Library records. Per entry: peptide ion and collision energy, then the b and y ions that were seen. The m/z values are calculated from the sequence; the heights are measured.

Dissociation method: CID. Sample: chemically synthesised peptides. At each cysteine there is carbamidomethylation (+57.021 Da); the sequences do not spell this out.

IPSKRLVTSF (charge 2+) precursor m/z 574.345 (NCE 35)
166.086 8 y1
211.144 17 b2
253.118 34 y2
298.176 6 b3
348.232 1 b6++
354.166 24 y3
361.713 2 y6++
397.766 16 b7++
425.761 13 y7++
426.271 32 b4
448.290 64 b8++
453.234 4 y4
469.277 65 y8++
491.806 130 b9++
517.803 999 y9++
582.372 12 b5
695.456 18 b6
722.420 39 y6
794.525 109 b7
850.515 24 y7
895.572 10 b8
937.547 104 y8
982.604 6 b9
1034.599 44 y9

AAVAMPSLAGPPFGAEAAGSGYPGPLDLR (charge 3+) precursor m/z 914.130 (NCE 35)
288.203 13 y2
307.187 1 y5++
313.187 22 b4
384.224 20 y7++
403.230 14 y3
444.228 131 b5
465.756 7 y8++
494.267 4 y9++
516.314 2 y4
541.280 10 b6
601.812 19 y12++
613.367 26 y5
628.312 17 b7
637.330 6 y13++
670.388 44 y6
737.370 5 y15++
741.396 88 b8
767.441 999 y7
812.433 191 b9
839.415 10 y17++
869.455 181 b10
887.942 29 y18++
930.504 106 y8
936.468 144 y19++
964.979 251 y20++
966.508 47 b11
987.526 528 y9
1000.497 93 y21++
1057.039 18 y22++
1063.560 2 b12
1074.558 85 y10
1131.579 203 y11
1149.082 291 y24++
1202.616 19 y12
1210.629 22 b13
1214.602 16 y25++
1267.650 5 b14
1299.655 4 y27++
1338.688 10 b15
1467.730 13 b16
1473.733 2 y15
1530.755 65 y16
1538.767 12 b17
1609.804 18 b18
1666.826 4 b19
1677.823 1 y17
1753.858 2 b20
1810.879 4 b21
1973.943 17 b22

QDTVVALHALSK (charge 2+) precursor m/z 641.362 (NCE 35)
234.145 90 y2
244.093 110 b2
345.140 53 b3
347.229 75 y3
370.227 12 y7++
418.266 193 y4
419.761 87 y8++
432.732 6 b8++
444.209 72 b4
468.251 40 b9++
469.295 54 y9++
519.819 270 y10++
543.277 77 b5
555.325 458 y5
568.309 75 b11++
577.332 108 y11++
668.409 391 y6
727.398 79 b7
739.446 999 y7
838.515 857 y8
864.457 92 b8
935.495 56 b9
937.583 207 y9
1038.631 274 y10
1048.579 113 b10
1135.611 67 b11
1153.658 46 y11

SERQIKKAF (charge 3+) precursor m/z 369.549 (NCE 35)
166.086 378 y1
187.095 15 b3++
217.082 227 b2
237.123 500 y2
247.160 45 y4++
251.124 55 b4++
303.702 107 y5++
307.666 23 b5++
365.218 52 y3
373.183 22 b3
435.761 699 b7++
445.782 639 y7++
471.280 999 b8++
493.313 317 y4
501.242 248 b4
510.303 144 y8++
606.397 19 y5
614.326 122 b5
742.421 270 b6

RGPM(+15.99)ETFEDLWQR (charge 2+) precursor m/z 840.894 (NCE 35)
303.178 11 y2
311.183 2 b3
418.192 3 b7++
458.218 32 b4
489.257 53 y3
497.243 31 y7++
540.227 22 b9++
587.261 57 b5
596.769 201 b10++
602.341 999 y4
612.288 50 y9++
685.806 51 y10++
688.308 29 b6
717.368 167 y5
734.332 101 y11++
762.843 39 y12++
846.410 6 y6
964.419 73 b8
993.479 18 y7
1079.446 593 b9
1094.526 107 y8
1192.530 83 b10
1223.569 41 y9
1370.604 8 y10
1378.610 22 b11
1467.657 12 y11
1506.668 54 b12
1524.679 39 y12

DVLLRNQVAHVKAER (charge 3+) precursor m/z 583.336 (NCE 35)
175.119 75 y1
188.103 5 y3++
215.103 60 b2
252.150 10 y4++
299.190 10 b5++
304.162 37 y2
328.187 62 b3
356.211 35 b6++
370.214 263 y6++
375.199 139 y3
405.733 61 y7++
420.240 152 b7++
441.271 22 b4
469.775 134 b8++
503.294 684 y4
505.293 75 b9++
519.296 160 y9++
573.823 999 b10++
597.372 54 b5
602.362 440 y5
623.357 208 b11++
654.368 126 y11++
687.404 206 b12++
710.910 200 y12++
711.415 158 b6
722.923 109 b13++
739.421 376 y6
767.452 310 y13++
787.444 358 b14++
810.458 203 y7
839.473 197 b7
909.526 37 y8
938.542 147 b8
1009.579 342 b9
1037.585 6 y9
1146.638 25 b10
1151.628 2 y10
1245.706 6 b11

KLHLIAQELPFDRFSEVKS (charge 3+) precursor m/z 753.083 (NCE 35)
234.145 16 y2
242.186 14 b2
246.668 1 b4++
275.148 1 y5++
333.213 48 y3
348.682 5 y6++
379.245 22 b3
402.758 12 b7++
426.732 57 y7++
462.256 5 y4
467.279 43 b8++
484.246 5 y8++
492.329 45 b4
523.821 74 b9++
549.288 11 y5
557.780 5 y9++
572.348 14 b10++
605.413 71 b5
606.306 114 y10++
645.882 17 b11++
662.848 199 y11++
676.450 27 b6
696.356 33 y6
703.396 19 b12++
727.370 13 y12++
781.446 17 b13++
791.399 30 y13++
804.509 14 b7
826.918 150 y14++
852.457 27 y7
854.980 18 b14++
883.460 214 y15++
898.496 89 b15++
933.552 114 b8
940.002 235 y16++
963.018 604 b16++
967.484 16 y8
1008.531 242 y17++
1012.552 999 b17++
1046.636 95 b9
1065.073 166 y18++
1076.599 33 b18++
1114.553 5 y9
1143.688 2 b10
1211.605 79 y10
1290.757 1 b11
1324.690 7 y11
1405.784 20 b12
1453.732 2 y12

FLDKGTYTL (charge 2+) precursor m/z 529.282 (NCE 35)
233.150 569 y2
252.644 1 b4++
261.160 249 b2
281.155 1 b5++
376.187 53 b3
396.213 70 y3
399.206 15 y7++
413.211 10 b7++
455.748 13 y8++
463.735 540 b8++
497.261 36 y4
504.282 56 b4
554.282 19 y5
561.303 13 b5
662.351 123 b6
682.377 53 y6
797.404 999 y7
825.414 398 b7
910.488 40 y8
926.462 411 b8

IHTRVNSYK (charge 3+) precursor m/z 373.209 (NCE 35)
126.079 13 b2++
147.113 100 y1
199.108 32 y3++
251.150 235 b2
254.653 23 b4++
256.129 170 y4++
304.187 33 b5++
310.176 27 y2
352.198 276 b3
361.209 314 b6++
383.714 25 y6++
397.208 65 y3
404.725 74 b7++
434.238 999 y7++
486.257 192 b8++
502.767 606 y8++
508.299 64 b4
511.251 60 y4
607.367 24 b5
610.320 4 y5
721.410 14 b6
808.442 2 b7